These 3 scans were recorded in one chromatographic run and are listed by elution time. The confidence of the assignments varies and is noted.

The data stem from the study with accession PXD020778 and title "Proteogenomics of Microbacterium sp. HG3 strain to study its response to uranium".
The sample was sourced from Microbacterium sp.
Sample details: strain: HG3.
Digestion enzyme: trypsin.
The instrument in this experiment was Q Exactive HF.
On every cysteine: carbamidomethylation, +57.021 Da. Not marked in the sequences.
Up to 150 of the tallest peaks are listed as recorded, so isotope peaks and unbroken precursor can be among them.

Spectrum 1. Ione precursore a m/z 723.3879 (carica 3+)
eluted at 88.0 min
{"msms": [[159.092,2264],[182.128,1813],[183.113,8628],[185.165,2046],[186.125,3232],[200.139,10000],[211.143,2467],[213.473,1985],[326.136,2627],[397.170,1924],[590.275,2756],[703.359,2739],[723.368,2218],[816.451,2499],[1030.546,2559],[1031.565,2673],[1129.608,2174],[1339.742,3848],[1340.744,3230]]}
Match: QVDAETGKPLVDVILDQ[+0.9840]AGAK
Probability correct: 0.80
Ion assignments:
200.14,a2
1339.74,y13
186.13,int GK
1340.74,y13 iso1
590.28,y6
703.36,y7
326.14,b3-NH3
1030.55,y10
816.45,y8
211.14,int PL
1129.61,y11
397.17,b4-NH3

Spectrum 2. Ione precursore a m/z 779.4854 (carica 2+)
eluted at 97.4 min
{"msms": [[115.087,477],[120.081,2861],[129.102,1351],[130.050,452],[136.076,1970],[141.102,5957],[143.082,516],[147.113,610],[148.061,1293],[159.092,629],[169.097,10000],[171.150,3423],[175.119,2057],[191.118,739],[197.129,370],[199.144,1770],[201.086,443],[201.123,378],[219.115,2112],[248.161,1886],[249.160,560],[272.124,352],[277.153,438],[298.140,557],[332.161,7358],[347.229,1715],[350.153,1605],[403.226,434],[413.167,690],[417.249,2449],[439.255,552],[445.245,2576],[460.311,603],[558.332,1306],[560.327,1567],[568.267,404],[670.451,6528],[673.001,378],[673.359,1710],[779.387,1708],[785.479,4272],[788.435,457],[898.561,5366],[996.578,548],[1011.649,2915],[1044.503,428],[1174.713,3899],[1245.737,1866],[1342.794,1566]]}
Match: IVPAYLLDPIIVTK isolated at M+3
Probability correct: 0.99
Ion assignments:
332.16,int PAY
670.45,y6
898.56,y8
785.48,y7
1174.71,y10
1011.65,y9
445.25,int PAYL
136.08,Imm-Y
248.16,y2
1245.74,y11
347.23,y3
673.36,int PAYLLD
1342.79,y12
129.10,y1-H2O
558.33,int PAYLL
147.11,y1
460.31,y4
439.26,int LLDP

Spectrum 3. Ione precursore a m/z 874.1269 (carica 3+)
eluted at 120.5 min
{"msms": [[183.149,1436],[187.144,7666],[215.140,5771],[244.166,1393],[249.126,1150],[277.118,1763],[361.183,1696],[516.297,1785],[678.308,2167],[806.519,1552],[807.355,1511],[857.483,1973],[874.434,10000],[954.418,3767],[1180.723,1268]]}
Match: QWGVHAAGVIMSSDPLLDIIPIMR isolated at M+1
Probability correct: 0.35
Other contenders: Q[+0.9840]WGVHAAGVIMSSDPLLDIIPIMR - 0.25
Either deamidation, or the instrument picked a heavier isotope.
Ion assignments for the leading candidate:
857.48,y7
516.30,y4
1180.72,y10